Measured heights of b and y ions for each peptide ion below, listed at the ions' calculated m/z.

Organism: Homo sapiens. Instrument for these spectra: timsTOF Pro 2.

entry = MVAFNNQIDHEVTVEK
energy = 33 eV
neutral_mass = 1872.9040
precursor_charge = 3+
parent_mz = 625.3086
|| mass/charge || norm. int. % || Ion ||
|| 276.155 || 67 || y(2) ||
|| 375.224 || 52 || y(3) ||
|| 476.271 || 79 || y(4) ||
|| 575.340 || 42 || y(5) ||
|| 677.308 || 62 || b(6) ||
|| 704.383 || 26 || y(6) ||
|| 713.352 || 99 || y(12)++ ||
|| 786.886 || 65 || y(13)++ ||
|| 805.366 || 45 || b(7) ||
|| 822.405 || 89 || y(14)++ ||
|| 841.441 || 54 || y(7) ||
|| 871.939 || 100 || y(15)++ ||
|| 956.468 || 35 || y(8) ||
|| 1069.552 || 45 || y(9) ||
|| 1425.697 || 45 || y(12) ||
$$$$

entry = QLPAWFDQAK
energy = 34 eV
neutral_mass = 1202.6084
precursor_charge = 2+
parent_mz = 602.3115
|| mass/charge || norm. int. % || Ion ||
|| 346.208 || 100 || y(3) ||
|| 461.235 || 53 || y(4) ||
|| 608.304 || 77 || y(5) ||
|| 794.383 || 75 || y(6) ||
|| 865.420 || 47 || y(7) ||
|| 962.473 || 73 || y(8) ||
$$$$

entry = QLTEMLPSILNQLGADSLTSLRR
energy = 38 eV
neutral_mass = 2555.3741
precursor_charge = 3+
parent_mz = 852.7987
|| mass/charge || norm. int. % || Ion ||
|| 242.150 || 20 || b(2) ||
|| 343.198 || 42 || b(3) ||
|| 416.754 || 41 || y(7)++ ||
|| 472.240 || 21 || b(4) ||
|| 538.296 || 34 || y(10)++ ||
|| 594.838 || 13 || y(11)++ ||
|| 603.281 || 25 || b(5) ||
|| 715.889 || 42 || y(13)++ ||
|| 716.365 || 31 || b(6) ||
|| 772.431 || 31 || y(14)++ ||
|| 828.973 || 23 || y(15)++ ||
|| 832.500 || 22 || y(7) ||
|| 872.489 || 35 || y(16)++ ||
|| 921.016 || 100 || y(17)++ ||
|| 977.558 || 41 || y(18)++ ||
|| 1043.078 || 43 || y(19)++ ||
|| 1107.599 || 28 || y(20)++ ||
|| 1158.123 || 40 || y(21)++ ||
|| 1214.665 || 24 || y(22)++ ||
|| 1316.728 || 25 || y(12) ||
$$$$

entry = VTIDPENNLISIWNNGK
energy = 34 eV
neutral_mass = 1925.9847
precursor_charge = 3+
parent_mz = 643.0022
|| mass/charge || norm. int. % || Ion ||
|| 318.177 || 77 || y(3) ||
|| 429.234 || 62 || b(4) ||
|| 432.220 || 23 || y(4) ||
|| 526.287 || 59 || b(5) ||
|| 618.299 || 48 || y(5) ||
|| 655.330 || 44 || b(6) ||
|| 701.360 || 48 || y(12)++ ||
|| 731.383 || 45 || y(6) ||
|| 769.373 || 38 || b(7) ||
|| 818.416 || 20 || y(7) ||
|| 883.416 || 69 || b(8) ||
|| 931.500 || 100 || y(8) ||
|| 996.500 || 19 || b(9) ||
|| 1044.584 || 32 || y(9) ||
|| 1109.584 || 9 || b(10) ||
$$$$

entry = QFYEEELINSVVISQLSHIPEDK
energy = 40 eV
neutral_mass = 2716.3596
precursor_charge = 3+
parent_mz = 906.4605
|| mass/charge || norm. int. % || Ion ||
|| 276.134 || 74 || b(2) ||
|| 488.235 || 62 || y(4) ||
|| 577.296 || 88 || y(10)++ ||
|| 776.422 || 51 || y(14)++ ||
|| 825.410 || 48 || y(7) ||
|| 889.986 || 100 || y(16)++ ||
|| 1052.494 || 64 || b(8) ||
|| 1075.571 || 57 || y(19)++ ||
|| 1153.585 || 48 || y(10) ||
$$$$

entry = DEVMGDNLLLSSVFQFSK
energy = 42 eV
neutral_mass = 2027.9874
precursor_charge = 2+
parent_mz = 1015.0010
|| mass/charge || norm. int. % || Ion ||
|| 245.077 || 80 || b(2) ||
|| 344.145 || 55 || b(3) ||
|| 381.213 || 92 || y(3) ||
|| 475.186 || 68 || b(4) ||
|| 509.272 || 15 || y(4) ||
|| 532.207 || 84 || b(5) ||
|| 647.234 || 85 || b(6) ||
|| 656.340 || 74 || y(5) ||
|| 755.409 || 38 || y(6) ||
|| 761.277 || 14 || b(7) ||
|| 842.441 || 42 || y(7) ||
|| 874.361 || 53 || b(8) ||
|| 929.473 || 88 || y(8) ||
|| 987.445 || 30 || b(9) ||
|| 1042.557 || 89 || y(9) ||
|| 1100.529 || 77 || b(10) ||
|| 1155.641 || 84 || y(10) ||
|| 1187.561 || 100 || b(11) ||
|| 1382.768 || 30 || y(12) ||
|| 1554.816 || 70 || y(14) ||
$$$$

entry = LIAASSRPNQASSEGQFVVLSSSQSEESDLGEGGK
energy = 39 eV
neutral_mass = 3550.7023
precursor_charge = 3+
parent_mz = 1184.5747
|| mass/charge || norm. int. % || Ion ||
|| 261.156 || 100 || y(3) ||
|| 390.198 || 82 || y(4) ||
|| 447.220 || 44 || y(5) ||
|| 560.304 || 36 || y(6) ||
|| 675.331 || 37 || y(7) ||
|| 699.415 || 25 || b(7) ||
|| 762.363 || 62 || y(8) ||
|| 799.400 || 49 || b(16)++ ||
|| 854.897 || 49 || y(17)++ ||
|| 872.934 || 67 || b(17)++ ||
|| 891.405 || 50 || y(9) ||
|| 922.469 || 94 || b(18)++ ||
|| 972.003 || 96 || b(19)++ ||
|| 977.966 || 25 || y(19)++ ||
|| 1020.448 || 9 || y(10) ||
|| 1028.545 || 89 || b(20)++ ||
|| 1072.061 || 85 || b(21)++ ||
|| 1107.480 || 53 || y(11) ||
|| 1115.577 || 45 || b(22)++ ||
|| 1135.027 || 38 || y(22)++ ||
|| 1235.539 || 33 || y(12) ||
|| 1266.638 || 38 || b(25)++ ||
|| 1322.571 || 45 || y(13) ||
|| 1331.159 || 21 || b(26)++ ||
|| 1395.681 || 54 || b(27)++ ||
|| 1409.603 || 23 || y(14) ||
|| 1496.710 || 8 || b(29)++ ||
|| 1553.252 || 71 || b(30)++ ||
|| 1609.719 || 62 || y(16) ||
|| 1646.284 || 93 || b(32)++ ||
|| 1674.795 || 97 || b(33)++ ||
$$$$

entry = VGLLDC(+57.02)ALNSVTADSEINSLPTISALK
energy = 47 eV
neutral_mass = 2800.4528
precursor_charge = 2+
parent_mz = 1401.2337
|| mass/charge || norm. int. % || Ion ||
|| 418.266 || 82 || y(4) ||
|| 729.360 || 32 || b(7) ||
|| 729.451 || 93 || y(7) ||
|| 842.444 || 15 || b(8) ||
|| 842.535 || 49 || y(8) ||
|| 929.567 || 37 || y(9) ||
|| 956.487 || 31 || b(9) ||
|| 1043.519 || 100 || b(10) ||
|| 1142.587 || 31 || b(11) ||
|| 1487.795 || 40 || y(14) ||
|| 1558.832 || 32 || y(15) ||
|| 1659.880 || 50 || y(16) ||
$$$$

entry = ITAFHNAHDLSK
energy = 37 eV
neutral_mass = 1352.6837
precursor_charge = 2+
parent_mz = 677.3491
|| mass/charge || norm. int. % || Ion ||
|| 347.229 || 100 || y(3) ||
|| 433.245 || 90 || b(4) ||
|| 462.256 || 59 || y(4) ||
|| 570.303 || 80 || b(5) ||
|| 599.315 || 67 || y(5) ||
|| 670.352 || 30 || y(6) ||
|| 684.346 || 78 || b(6) ||
|| 755.383 || 93 || b(7) ||
|| 784.395 || 43 || y(7) ||
|| 892.442 || 39 || b(8) ||
|| 921.454 || 67 || y(8) ||
|| 1007.469 || 87 || b(9) ||
|| 1068.522 || 81 || y(9) ||
|| 1139.559 || 46 || y(10) ||
|| 1240.607 || 33 || y(11) ||
$$$$

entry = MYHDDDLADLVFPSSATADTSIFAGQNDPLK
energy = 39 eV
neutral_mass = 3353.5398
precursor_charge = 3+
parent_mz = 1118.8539
|| mass/charge || norm. int. % || Ion ||
|| 357.250 || 57 || y(3) ||
|| 586.320 || 100 || y(5) ||
|| 644.779 || 40 || b(11)++ ||
|| 662.224 || 43 || b(5) ||
|| 714.378 || 39 || y(6) ||
|| 718.314 || 26 || b(12)++ ||
|| 766.840 || 21 || b(13)++ ||
|| 771.400 || 23 || y(7) ||
|| 777.251 || 42 || b(6) ||
|| 789.394 || 50 || y(15)++ ||
|| 842.437 || 25 || y(8) ||
|| 889.391 || 19 || b(16)++ ||
|| 890.335 || 16 || b(7) ||
|| 939.914 || 73 || b(17)++ ||
|| 960.471 || 53 || y(19)++ ||
|| 989.505 || 35 || y(9) ||
|| 1032.946 || 48 || b(19)++ ||
|| 1034.005 || 43 || y(20)++ ||
|| 1076.399 || 15 || b(9) ||
|| 1083.470 || 44 || b(20)++ ||
|| 1102.589 || 63 || y(10) ||
|| 1126.986 || 18 || b(21)++ ||
|| 1183.528 || 41 || b(22)++ ||
|| 1189.483 || 36 || b(10) ||
|| 1189.621 || 65 || y(11) ||
|| 1197.595 || 37 || y(23)++ ||
|| 1288.551 || 25 || b(11) ||
|| 1290.669 || 16 || y(12) ||
|| 1292.581 || 33 || b(24)++ ||
|| 1405.696 || 6 || y(13) ||
|| 1435.620 || 36 || b(12) ||
|| 1442.143 || 6 || b(27)++ ||
$$$$